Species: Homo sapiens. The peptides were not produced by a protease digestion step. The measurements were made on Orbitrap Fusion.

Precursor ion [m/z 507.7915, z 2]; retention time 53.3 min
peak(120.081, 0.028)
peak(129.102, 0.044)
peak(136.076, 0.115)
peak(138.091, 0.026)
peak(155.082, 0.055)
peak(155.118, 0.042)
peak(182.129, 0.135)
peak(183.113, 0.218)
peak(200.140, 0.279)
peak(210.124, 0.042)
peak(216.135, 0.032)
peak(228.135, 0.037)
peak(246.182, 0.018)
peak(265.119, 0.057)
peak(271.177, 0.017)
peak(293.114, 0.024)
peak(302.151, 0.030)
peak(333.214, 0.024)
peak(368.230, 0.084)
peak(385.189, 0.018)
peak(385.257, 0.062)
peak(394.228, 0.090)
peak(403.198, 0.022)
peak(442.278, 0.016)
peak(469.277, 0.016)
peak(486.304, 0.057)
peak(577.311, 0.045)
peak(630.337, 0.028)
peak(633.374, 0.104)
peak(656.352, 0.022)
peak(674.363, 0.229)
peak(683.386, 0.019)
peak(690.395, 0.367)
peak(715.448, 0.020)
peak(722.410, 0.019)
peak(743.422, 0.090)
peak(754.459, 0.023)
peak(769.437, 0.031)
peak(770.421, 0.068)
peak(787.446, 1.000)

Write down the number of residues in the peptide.
Residue count: 9.

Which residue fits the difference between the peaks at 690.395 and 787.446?
The gap is 97.051, which matches proline (P), residue mass 97.053.

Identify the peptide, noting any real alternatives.
QVPGFTPRL
ID confidence: 0.99

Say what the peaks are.
120.081 -> F immonium, 155.082 -> PG internal, 200.140 -> a2, 210.124 -> b2-H2O, 228.135 -> b2, 271.177 -> y2-NH3, 302.151 -> PGF internal, 368.230 -> y3-NH3, 385.257 -> y3, 394.228 -> y7^2, 403.198 -> PGFT internal, 469.277 -> y4-NH3, 486.304 -> y4, 633.374 -> y5, 656.352 -> PGFTPR internal, 690.395 -> y6, 769.437 -> y7-H2O, 770.421 -> y7-NH3, 787.446 -> y7

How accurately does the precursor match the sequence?
m/z (calc) = 507.7902; error = +2.6 ppm.

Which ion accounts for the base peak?
The peak at m/z 787.446 belongs to y7, i.e. the last 7 residues (PGFTPRL), charge 1+.

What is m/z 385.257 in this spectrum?
What appears at m/z 385.257 is y3, namely the last 3 residues (PRL), charge 1+.